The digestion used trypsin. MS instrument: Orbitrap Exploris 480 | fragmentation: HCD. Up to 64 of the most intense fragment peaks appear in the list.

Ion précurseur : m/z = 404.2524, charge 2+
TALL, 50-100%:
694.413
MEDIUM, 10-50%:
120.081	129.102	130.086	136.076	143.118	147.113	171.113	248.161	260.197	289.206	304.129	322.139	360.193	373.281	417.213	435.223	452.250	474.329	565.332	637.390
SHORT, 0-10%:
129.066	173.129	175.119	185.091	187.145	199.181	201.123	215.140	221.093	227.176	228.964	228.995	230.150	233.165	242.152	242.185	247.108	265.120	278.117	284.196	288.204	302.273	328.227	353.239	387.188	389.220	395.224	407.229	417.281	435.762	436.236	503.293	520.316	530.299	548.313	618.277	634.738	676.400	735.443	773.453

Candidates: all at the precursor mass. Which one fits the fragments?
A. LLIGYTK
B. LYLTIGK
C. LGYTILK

Answer: C, LGYTILK. How many b and y ions match? 4 for A, 2 for B and 9 for C.

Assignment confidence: 0.99
Peak annotations: 147.113 = y1; 260.197 = y2; 373.281 = y3; 474.329 = y4; 637.390 = y5; 694.413 = y6; 171.113 = b2; 435.223 = b4; 548.313 = b5; 129.102 = y1-H2O; 130.086 = y1-NH3; 242.185 = y2-H2O; 676.400 = y6-H2O; 417.213 = b4-H2O; 530.299 = b5-H2O; 143.118 = a2; 407.229 = a4; 520.316 = a5; 187.145 = int(TI-CO); 199.181 = int(IL-CO); 215.140 = int(TI); 221.093 = int(GY); 227.176 = int(IL); 247.108 = int(YT-H2O); 265.120 = int(YT); 304.129 = int(GYT-H2O); 322.139 = int(GYT); 136.076 = Imm-Y